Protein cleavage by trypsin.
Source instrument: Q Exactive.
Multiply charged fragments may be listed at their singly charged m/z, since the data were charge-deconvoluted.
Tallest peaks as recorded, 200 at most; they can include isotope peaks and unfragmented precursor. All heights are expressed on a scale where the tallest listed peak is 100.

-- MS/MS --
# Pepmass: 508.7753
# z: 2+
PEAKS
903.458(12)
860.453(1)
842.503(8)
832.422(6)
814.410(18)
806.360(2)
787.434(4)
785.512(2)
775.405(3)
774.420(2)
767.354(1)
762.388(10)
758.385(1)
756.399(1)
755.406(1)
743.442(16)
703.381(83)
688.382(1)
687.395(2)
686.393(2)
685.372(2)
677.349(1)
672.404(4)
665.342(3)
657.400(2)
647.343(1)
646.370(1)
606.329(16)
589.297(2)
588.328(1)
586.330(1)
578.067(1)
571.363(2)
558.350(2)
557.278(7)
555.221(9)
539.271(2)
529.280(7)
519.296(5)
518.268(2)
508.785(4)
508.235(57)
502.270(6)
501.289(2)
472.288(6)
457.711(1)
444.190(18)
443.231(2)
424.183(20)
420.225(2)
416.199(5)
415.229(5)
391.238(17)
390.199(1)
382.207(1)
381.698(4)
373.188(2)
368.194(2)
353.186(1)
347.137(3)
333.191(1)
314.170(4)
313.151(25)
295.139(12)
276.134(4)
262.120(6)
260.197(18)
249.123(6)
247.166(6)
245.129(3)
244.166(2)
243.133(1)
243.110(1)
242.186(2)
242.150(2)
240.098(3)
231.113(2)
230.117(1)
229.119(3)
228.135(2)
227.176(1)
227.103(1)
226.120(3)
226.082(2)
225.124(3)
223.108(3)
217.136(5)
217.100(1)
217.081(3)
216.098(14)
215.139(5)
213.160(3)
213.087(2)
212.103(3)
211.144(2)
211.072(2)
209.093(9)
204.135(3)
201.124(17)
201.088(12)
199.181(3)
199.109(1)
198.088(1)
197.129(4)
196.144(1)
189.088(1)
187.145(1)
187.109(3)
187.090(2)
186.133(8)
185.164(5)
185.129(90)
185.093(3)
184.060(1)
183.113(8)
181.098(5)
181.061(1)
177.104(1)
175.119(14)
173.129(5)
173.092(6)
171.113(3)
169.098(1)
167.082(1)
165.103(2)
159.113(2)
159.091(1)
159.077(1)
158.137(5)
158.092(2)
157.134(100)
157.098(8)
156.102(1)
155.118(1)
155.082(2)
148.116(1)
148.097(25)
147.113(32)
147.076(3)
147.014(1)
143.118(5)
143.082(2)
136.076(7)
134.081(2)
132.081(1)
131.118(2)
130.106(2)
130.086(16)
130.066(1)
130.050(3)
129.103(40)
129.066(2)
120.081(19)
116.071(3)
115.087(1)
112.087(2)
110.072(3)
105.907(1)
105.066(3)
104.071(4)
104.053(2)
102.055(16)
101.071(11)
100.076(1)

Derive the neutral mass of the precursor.
1015.536 Da; that is (m/z − 1.00728) times 2.

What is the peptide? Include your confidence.
LAEPSQMLK
Certainty: 99%
Other candidates: none found

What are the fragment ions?
101.071: Imm-Q
102.055: Imm-E
104.053: Imm-M
129.103: y1-18
130.086: y1-17
147.113: y1
148.116: y1 13C
157.098: int. PS-28
157.134: a2
158.137: a2 13C
167.082: int. PS-18
173.092: int. AE-28
185.093: int. PS
185.129: b2
186.133: b2 13C
198.088: int. SQ-18
199.109: int. EP-28
201.088: int. AE
209.093: int. EP-18
216.098: int. SQ
217.100: int. SQ 13C
227.103: int. EP
242.186: y2-18
260.197: y2
295.139: int. PSQ-18
313.151: int. PSQ
314.170: b3
347.137: int. SQM
373.188: int. QML
391.238: y3
443.231: y8-18^2+
444.190: int. PSQM
501.289: y4-18
502.270: y4-17
519.296: y4
557.278: int. PSQML
589.297: y5-17
606.329: y5
685.372: y6-18
703.381: y6
814.410: y7-18
832.422: y7
903.458: y8